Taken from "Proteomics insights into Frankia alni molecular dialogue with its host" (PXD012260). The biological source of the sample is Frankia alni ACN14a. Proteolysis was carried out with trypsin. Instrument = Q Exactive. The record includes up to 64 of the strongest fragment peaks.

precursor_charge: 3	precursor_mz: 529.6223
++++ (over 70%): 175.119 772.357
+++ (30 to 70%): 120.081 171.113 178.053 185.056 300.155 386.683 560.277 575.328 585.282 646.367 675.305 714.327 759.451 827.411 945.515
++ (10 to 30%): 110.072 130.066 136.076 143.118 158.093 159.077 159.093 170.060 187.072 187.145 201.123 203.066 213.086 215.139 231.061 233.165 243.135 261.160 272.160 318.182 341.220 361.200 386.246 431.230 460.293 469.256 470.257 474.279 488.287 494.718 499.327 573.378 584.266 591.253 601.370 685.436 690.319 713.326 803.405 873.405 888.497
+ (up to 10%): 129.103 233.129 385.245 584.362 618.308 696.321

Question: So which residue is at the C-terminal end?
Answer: R, that is, arginine.

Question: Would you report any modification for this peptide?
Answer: Negative.

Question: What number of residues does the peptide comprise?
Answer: 15 residues.

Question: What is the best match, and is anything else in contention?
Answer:
* IFGLLGITPDEANAR	99%

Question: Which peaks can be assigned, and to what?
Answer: {"y1": 175.119, "y5": 560.277, "y6": 675.305, "y7": 772.357, "y7 2+": 386.683, "y8": 873.405, "b2": 261.160, "b3": 318.182, "b6": 601.370, "y1-NH3": 158.093, "a2": 233.165, "a6": 573.378, "int GIT": 272.160, "int GLLG": 341.220, "int LGIT": 385.245, "imm F": 120.081}

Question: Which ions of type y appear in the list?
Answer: y1, y5, y6, y7 and y8.

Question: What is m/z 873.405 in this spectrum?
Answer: The ion observed at m/z 873.405 is y8. It represents the last 8 residues (TPDEANAR), charge 1+.

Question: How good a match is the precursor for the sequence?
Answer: By calculation the m/z is 529.6227, which means an error of -0.8 ppm.